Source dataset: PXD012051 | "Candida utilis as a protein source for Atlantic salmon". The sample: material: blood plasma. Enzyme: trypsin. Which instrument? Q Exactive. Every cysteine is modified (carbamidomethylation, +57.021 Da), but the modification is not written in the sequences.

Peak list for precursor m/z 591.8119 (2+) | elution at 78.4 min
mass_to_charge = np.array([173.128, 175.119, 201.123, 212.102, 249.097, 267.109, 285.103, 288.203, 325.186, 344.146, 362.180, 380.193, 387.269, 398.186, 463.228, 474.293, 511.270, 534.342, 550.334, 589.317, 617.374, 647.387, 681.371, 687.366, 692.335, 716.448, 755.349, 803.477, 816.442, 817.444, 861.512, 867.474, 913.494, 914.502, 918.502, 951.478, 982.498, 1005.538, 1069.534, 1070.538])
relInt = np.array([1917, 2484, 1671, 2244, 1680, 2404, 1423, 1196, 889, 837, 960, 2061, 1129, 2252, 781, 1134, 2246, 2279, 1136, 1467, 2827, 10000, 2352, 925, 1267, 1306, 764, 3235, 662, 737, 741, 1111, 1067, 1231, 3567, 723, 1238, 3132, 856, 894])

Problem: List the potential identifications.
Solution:
  LSDSVM(ox)FVLR (prob. 99%)

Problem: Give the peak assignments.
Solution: 173.13 is a2; 175.12 is y1; 201.12 is b2; 288.20 is y2; 387.27 is y3; 534.34 is y4; 617.37 is y5-CH4SO; 681.37 is y5; 716.45 is y6-CH4SO; 803.48 is y7-CH4SO; 867.47 is y7; 918.50 is y8-CH4SO; 982.50 is y8; 1005.54 is y9-CH4SO; 1069.53 is y9; 1070.54 is y9 M+1

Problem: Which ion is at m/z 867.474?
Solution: m/z 867.474 is due to y7, that is, the last 7 residues (SVMFVLR), charge 1+.

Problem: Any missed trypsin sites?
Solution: No.

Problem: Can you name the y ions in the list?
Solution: y1, y2, y3, y4, y5, y7, y8 and y9.

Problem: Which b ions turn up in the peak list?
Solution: b2.